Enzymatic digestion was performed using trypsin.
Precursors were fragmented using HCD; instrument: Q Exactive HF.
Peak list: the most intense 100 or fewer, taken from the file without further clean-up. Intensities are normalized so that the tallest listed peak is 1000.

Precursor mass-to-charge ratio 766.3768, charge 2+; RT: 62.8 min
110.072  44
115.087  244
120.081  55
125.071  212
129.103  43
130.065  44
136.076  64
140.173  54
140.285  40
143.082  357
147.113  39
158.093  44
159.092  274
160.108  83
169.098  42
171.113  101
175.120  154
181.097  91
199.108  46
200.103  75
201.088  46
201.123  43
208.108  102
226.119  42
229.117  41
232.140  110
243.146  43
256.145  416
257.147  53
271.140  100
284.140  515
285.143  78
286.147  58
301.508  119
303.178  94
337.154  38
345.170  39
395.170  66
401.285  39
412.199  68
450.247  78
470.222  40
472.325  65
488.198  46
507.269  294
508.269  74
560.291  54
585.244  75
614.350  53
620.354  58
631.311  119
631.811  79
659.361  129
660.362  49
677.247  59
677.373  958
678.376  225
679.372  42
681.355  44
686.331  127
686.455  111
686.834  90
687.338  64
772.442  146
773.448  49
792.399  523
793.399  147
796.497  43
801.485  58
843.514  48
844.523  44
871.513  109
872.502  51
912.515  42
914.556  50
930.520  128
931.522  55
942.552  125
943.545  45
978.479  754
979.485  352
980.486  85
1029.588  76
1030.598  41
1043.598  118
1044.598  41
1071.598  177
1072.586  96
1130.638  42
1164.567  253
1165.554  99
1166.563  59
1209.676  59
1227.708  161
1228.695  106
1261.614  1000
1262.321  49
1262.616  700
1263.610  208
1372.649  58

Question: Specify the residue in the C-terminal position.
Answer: R, arginine.

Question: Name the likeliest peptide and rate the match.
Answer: AAQPWWDGLGFAGR [0.99]

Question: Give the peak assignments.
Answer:
- a2, 115.09
- imm. F, 120.08
- b2-H2O, 125.07
- b2, 143.08
- y1-NH3, 158.09
- imm. W, 159.09
- int GL, 171.11
- y1, 175.12
- int AQ, 200.10
- int QP, 226.12
- y2, 232.14
- a3, 243.15
- int PW-CO, 256.15
- int PW-CO M+1, 257.15
- b3, 271.14
- int PW, 284.14
- int PW M+1, 285.14
- y3, 303.18
- int QPW, 412.20
- y4, 450.25
- int PWW, 470.22
- y5, 507.27
- y5 M+1, 508.27
- int PWWD, 585.24
- y6, 620.35
- y11^2, 631.31
- y11^2 M+1, 631.81
- y7, 677.37
- y7 M+1, 678.38
- y12-H2O^2, 686.33
- y12-H2O^2 M+1, 686.83
- y12-H2O^2 M+2, 687.34
- y8, 792.40
- y8 M+1, 793.40
- y9, 978.48
- y9 M+1, 979.49
- y9 M+2, 980.49
- y10, 1164.57
- y11, 1261.61
- y11 M+1, 1262.62
- y11 M+2, 1263.61
- y12-NH3, 1372.65

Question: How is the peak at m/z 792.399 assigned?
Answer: What appears at m/z 792.399 is y8, namely the last 8 residues (DGLGFAGR), charge 1+.

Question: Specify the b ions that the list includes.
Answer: b2 and b3.

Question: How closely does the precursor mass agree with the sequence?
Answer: The calculated m/z equals 766.3757; accordingly, the error equals +1.5 ppm.

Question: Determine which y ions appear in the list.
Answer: y1, y2, y3, y4, y5, y6, y7, y8, y9, y10 and y11.